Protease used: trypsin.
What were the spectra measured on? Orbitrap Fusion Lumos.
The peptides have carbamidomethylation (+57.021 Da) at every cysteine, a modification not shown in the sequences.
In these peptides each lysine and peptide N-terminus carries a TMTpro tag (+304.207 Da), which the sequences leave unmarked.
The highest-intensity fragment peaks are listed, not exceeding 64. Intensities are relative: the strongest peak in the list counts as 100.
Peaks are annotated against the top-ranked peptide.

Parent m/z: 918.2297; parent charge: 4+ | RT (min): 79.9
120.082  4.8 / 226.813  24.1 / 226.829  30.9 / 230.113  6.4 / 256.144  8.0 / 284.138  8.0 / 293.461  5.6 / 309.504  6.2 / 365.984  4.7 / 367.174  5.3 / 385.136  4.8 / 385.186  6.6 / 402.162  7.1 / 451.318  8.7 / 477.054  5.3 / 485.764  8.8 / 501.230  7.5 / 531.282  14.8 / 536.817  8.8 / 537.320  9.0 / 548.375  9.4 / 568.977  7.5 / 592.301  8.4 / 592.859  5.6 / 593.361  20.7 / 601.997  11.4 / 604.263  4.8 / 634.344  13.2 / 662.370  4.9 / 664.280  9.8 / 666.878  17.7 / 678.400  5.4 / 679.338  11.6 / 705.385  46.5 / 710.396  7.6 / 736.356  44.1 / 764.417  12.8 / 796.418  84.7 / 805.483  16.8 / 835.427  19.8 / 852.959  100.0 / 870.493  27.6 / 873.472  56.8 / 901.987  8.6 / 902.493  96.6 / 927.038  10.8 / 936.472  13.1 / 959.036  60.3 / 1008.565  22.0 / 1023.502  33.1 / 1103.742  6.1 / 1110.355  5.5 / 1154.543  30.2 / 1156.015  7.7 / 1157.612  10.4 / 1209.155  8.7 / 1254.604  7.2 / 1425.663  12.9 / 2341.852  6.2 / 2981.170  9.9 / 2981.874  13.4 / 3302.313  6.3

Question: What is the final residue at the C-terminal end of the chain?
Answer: R = arginine.

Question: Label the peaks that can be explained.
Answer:
| m/z | ion |
|---|---|
| 592.301 | y(5) |
| 679.338 | y(6) |
| 736.356 | y(7) |
| 835.427 | y(8) |
| 936.472 | y(9) |
| 1023.502 | y(10) |
| 1154.543 | y(11) |
| 1425.663 | y(14) |
| 536.817 | b(4)^2+ |
| 593.361 | b(5)^2+ |
| 666.878 | b(6)^2+ |
| 710.396 | b(7)^2+ |
| 796.418 | b(9)^2+ |
| 852.959 | b(10)^2+ |
| 902.493 | b(11)^2+ |
| 959.036 | b(12)^2+ |
| 1008.565 | b(13)^2+ |
| 1209.155 | b(17)^2+ |
| 230.113 | internal TQ |
| 402.162 | internal TQGD |
| 537.320 | b(4)^2+ iso1 |

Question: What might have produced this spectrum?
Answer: DKGYLM(+15.99)SGDLVIVTQGDVMSTVGSTNTTR
Match confidence: 99%